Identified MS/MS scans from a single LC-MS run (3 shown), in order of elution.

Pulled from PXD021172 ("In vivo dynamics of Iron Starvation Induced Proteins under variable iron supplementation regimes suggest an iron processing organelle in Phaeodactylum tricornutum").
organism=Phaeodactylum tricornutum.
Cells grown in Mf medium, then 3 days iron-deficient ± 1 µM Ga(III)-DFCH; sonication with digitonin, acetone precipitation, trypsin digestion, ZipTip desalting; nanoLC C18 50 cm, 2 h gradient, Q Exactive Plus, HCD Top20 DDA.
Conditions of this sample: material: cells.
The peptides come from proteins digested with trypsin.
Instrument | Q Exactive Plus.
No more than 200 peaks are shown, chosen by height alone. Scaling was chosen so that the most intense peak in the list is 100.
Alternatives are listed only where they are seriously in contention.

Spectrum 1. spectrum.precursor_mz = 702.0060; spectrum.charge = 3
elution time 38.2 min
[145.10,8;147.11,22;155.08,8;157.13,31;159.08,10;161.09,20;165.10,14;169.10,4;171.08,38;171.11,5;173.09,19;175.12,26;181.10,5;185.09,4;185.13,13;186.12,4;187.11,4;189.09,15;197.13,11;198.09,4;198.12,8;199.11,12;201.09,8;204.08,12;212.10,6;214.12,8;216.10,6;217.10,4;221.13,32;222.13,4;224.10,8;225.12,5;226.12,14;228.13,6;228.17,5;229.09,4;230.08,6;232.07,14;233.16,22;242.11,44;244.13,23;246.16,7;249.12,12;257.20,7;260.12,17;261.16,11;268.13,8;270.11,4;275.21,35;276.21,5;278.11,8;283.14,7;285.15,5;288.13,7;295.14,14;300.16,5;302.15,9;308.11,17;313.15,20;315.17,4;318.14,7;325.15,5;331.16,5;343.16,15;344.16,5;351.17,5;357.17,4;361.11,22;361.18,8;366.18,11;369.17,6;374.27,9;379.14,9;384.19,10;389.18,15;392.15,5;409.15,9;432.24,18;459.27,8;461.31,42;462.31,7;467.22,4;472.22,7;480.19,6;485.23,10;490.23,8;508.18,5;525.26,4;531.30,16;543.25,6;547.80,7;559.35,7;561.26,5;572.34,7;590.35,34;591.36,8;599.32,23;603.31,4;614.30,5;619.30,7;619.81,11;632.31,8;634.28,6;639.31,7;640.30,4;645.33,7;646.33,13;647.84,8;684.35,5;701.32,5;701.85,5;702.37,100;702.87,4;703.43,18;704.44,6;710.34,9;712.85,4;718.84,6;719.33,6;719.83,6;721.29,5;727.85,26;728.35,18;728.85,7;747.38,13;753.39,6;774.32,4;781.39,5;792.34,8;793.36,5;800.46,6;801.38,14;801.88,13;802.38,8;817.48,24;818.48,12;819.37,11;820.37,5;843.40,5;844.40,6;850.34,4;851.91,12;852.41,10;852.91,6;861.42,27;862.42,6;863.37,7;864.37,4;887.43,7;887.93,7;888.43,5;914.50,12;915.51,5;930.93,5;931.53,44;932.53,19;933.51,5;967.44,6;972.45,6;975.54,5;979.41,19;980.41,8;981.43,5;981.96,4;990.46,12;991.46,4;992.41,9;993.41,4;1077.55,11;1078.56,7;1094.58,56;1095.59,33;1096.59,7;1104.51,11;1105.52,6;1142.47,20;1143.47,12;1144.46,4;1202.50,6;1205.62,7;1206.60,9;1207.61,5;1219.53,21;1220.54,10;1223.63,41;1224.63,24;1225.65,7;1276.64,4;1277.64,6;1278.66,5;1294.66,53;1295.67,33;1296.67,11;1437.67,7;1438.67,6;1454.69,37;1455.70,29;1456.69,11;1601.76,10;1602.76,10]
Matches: {"AATSATFC(+57.02)AEYNNLESVKK": "confident, 98%"}
Cleavages seen: 15 of 18
Order not fixed by the main ion series: A1-T3, N13-L14
Assigned peaks: AT-CO internal = 145.10 | y1 = 147.11 | AT-H2O internal = 155.08 | SA internal = 159.08 | TS-CO internal = 161.09 | SV-H2O internal = 169.10 | TS-H2O internal = 171.08 | AT internal = 173.09 | SV internal = 187.11 | TS internal = 189.09 | AE internal = 201.09 | C(+57.02)A-CO internal = 204.08 | TF-CO internal = 221.13 | TF-CO internal M+1 = 222.13 | b3-H2O = 226.12 | NL internal = 228.13 | VK internal = 228.17 | NN internal = 229.09 | C(+57.02)A internal = 232.07 | ATS-H2O internal = 242.11 | b3 = 244.13 | TF internal = 249.12 | y2-H2O = 257.20 | ATS internal = 260.12 | y2 = 275.21 | y2 M+1 = 276.21 | YN internal = 278.11 | FC(+57.02) internal = 308.11 | b4-H2O = 313.15 | b4 = 331.16 | NLE internal = 357.17 | C(+57.02)AE internal = 361.11 | y3 = 374.27 | FC(+57.02)A internal = 379.14 | b5-H2O = 384.19 | YNN internal = 392.15 | TFC(+57.02) internal = 409.15 | y4 = 461.31 | y4 M+1 = 462.31 | ATFC(+57.02) internal = 480.19 | b6-H2O = 485.23 | y9++ = 547.80 | y5-H2O = 572.34 | y5 = 590.35 | y5 M+1 = 591.36 | y10-H2O++ = 603.31 | y11++ = 647.84 | y12-H2O++ = 718.84 | y12-NH3++ = 719.33 | y12-NH3++ M+1 = 719.83 | y12++ = 727.85 | y12++ M+1 = 728.35 | y12++ M+2 = 728.85 | b8-H2O = 792.34 | y7-NH3 = 800.46 | y13++ = 801.38 | y13++ M+1 = 801.88 | y7 = 817.48 | y7 M+1 = 818.48 | y14-NH3++ = 843.40 | y14++ = 851.91 | y14++ M+1 = 852.41 | y14++ M+2 = 852.91 | b9-H2O = 863.37 | b9-H2O M+1 = 864.37 | y15++ = 887.43 | y15++ M+1 = 887.93 | y15++ M+2 = 888.43 | y16++ = 930.93 | y8 = 931.53 | y8 M+1 = 932.53 | y17-H2O++ = 972.45 | b10-H2O = 992.41 | b10-H2O M+1 = 993.41 | y9-NH3 = 1077.55 | y9-NH3 M+1 = 1078.56 | y9 = 1094.58 | y9 M+1 = 1095.59 | y9 M+2 = 1096.59 | y10-H2O = 1205.62 | y10-NH3 = 1206.60 | y10-NH3 M+1 = 1207.61 | y10 = 1223.63 | y10 M+1 = 1224.63 | y11-NH3 = 1277.64 | y11-NH3 M+1 = 1278.66 | y11 = 1294.66 | y11 M+1 = 1295.67 | y11 M+2 = 1296.67 | y12-NH3 = 1437.67 | y12-NH3 M+1 = 1438.67 | y12 = 1454.69 | y12 M+1 = 1455.70 | y12 M+2 = 1456.69 | y13 = 1601.76 | y13 M+1 = 1602.76

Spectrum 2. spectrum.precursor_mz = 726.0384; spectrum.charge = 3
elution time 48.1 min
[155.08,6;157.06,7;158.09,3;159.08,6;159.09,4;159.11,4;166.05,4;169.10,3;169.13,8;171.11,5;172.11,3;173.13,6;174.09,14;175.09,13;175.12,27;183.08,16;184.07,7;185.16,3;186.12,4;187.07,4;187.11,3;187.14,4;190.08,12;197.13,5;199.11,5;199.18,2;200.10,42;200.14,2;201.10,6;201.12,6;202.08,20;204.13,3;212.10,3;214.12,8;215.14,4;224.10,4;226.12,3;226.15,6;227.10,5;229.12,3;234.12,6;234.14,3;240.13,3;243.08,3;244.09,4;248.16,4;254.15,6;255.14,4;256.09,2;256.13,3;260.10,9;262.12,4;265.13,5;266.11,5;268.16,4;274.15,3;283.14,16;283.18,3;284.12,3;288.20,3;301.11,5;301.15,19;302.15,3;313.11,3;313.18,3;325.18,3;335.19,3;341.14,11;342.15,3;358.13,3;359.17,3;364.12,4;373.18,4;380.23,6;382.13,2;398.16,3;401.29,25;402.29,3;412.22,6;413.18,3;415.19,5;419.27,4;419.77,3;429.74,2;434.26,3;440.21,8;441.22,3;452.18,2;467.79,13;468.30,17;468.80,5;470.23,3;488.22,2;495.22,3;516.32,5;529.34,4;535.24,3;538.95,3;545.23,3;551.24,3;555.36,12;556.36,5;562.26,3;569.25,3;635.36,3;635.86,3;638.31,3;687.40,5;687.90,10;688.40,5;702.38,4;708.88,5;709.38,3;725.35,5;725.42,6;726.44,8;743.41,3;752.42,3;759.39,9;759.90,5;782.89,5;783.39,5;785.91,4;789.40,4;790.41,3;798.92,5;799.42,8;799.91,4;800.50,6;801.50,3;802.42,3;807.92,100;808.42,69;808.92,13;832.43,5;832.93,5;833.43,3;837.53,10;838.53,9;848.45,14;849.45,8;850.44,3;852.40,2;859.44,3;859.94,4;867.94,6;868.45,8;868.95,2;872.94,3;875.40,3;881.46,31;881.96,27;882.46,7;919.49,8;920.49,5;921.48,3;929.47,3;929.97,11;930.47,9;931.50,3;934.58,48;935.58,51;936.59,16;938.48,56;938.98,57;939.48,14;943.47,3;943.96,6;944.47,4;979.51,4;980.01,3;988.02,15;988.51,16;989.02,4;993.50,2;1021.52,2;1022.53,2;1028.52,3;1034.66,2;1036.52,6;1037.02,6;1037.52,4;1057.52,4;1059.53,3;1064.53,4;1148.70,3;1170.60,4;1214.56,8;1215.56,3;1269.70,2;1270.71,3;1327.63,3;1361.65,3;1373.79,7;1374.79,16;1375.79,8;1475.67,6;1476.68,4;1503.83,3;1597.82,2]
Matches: {"NSVNFPTTQLSERGEDIIR": "confident, 99%"}
Cleavages seen: 12 of 18
Order not fixed by the main ion series: N1-S2, T8-E12, G14-E15
Assigned peaks: y1-NH3 = 158.09 | a2 = 174.09 | y1 = 175.12 | b2-H2O = 184.07 | b2 = 202.08 | b3-H2O = 283.14 | b3-NH3 = 284.12 | y2 = 288.20 | b3 = 301.15 | b3 M+1 = 302.15 | NFP internal = 359.17 | SER internal = 373.18 | b4-NH3 = 398.16 | y3 = 401.29 | y3 M+1 = 402.29 | b4 = 415.19 | y7++ = 429.74 | y4 = 516.32 | b5-NH3 = 545.23 | b5 = 562.26 | y6 = 702.38 | y12++ = 708.88 | y12++ M+1 = 709.38 | y13++ = 759.39 | y13++ M+1 = 759.90 | y14-H2O++ = 798.92 | y14-NH3++ = 799.42 | y14-NH3++ M+1 = 799.91 | y14++ = 807.92 | y14++ M+1 = 808.42 | y14++ M+2 = 808.92 | y15-NH3++ = 872.94 | y15++ = 881.46 | y15++ M+1 = 881.96 | y15++ M+2 = 882.46 | y16-H2O++ = 929.47 | y16-NH3++ = 929.97 | y16-NH3++ M+1 = 930.47 | y16++ = 938.48 | y16++ M+1 = 938.98 | y16++ M+2 = 939.48 | y17-NH3++ = 979.51 | y17-NH3++ M+1 = 980.01 | y17++ = 988.02 | y17++ M+1 = 988.51 | y17++ M+2 = 989.02 | y18-H2O++ = 1022.53 | y9-NH3 = 1057.52 | y10-NH3 = 1170.60 | y14-NH3 = 1597.82

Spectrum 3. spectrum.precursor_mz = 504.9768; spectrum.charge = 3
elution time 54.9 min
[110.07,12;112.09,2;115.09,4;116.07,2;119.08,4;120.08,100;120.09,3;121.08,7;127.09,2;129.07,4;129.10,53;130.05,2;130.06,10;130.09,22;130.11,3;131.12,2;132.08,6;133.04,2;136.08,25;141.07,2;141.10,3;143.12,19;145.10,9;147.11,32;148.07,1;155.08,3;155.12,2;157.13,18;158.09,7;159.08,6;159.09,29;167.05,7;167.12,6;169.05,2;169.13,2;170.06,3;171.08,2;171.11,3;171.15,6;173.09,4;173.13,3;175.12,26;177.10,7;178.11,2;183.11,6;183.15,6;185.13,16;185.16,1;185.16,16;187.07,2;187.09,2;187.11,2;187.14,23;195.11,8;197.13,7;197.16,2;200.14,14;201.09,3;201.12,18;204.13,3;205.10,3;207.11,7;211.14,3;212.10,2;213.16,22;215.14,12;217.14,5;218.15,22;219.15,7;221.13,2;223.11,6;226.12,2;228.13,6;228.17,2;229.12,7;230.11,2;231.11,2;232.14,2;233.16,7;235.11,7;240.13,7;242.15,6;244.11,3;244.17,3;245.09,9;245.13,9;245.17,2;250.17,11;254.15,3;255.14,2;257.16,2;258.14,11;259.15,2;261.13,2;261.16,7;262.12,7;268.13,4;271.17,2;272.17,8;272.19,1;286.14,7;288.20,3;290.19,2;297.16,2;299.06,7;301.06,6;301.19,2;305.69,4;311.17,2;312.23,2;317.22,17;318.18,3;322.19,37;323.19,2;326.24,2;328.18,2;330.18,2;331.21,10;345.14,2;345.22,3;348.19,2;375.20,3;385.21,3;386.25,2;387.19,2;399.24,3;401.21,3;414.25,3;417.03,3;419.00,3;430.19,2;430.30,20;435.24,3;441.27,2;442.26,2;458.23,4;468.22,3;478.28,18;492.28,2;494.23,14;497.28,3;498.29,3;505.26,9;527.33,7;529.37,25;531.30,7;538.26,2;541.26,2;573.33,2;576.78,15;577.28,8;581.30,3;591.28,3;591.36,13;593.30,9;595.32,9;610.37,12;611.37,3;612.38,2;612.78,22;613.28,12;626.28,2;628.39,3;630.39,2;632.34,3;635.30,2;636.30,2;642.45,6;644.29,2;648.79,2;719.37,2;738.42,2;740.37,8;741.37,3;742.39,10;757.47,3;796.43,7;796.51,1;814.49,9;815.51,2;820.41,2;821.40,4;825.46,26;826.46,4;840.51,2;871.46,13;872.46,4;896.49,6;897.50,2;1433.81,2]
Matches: {"KVWITAGDIVLVAK": "confident, 99%"}
Cleavages seen: 12 of 13
Order not fixed by the main ion series: K1-V2
Assigned peaks: y1-H2O = 129.10 | y1-NH3 = 130.09 | y1 = 147.11 | immonium W = 159.09 | y2-H2O = 200.14 | y2-NH3 = 201.12 | b2-NH3 = 211.14 | TAG-H2O internal = 212.10 | y2 = 218.15 | b2 = 228.17 | TAG internal = 230.11 | GDI internal = 286.14 | b5-H2O++ = 305.69 | VLV internal = 312.23 | y3 = 317.22 | IVL internal = 326.24 | DIV internal = 328.18 | TAGD internal = 345.14 | a3 = 386.25 | y8-NH3++ = 399.24 | WIT internal = 401.21 | b3 = 414.25 | y4 = 430.30 | DIVL internal = 441.27 | b4 = 527.33 | y5 = 529.37 | b5-H2O = 610.37 | b5 = 628.39 | y6 = 642.45 | b7-H2O = 738.42 | y7 = 757.47 | y8 = 814.49 | b8 = 871.46 | b8 M+1 = 872.46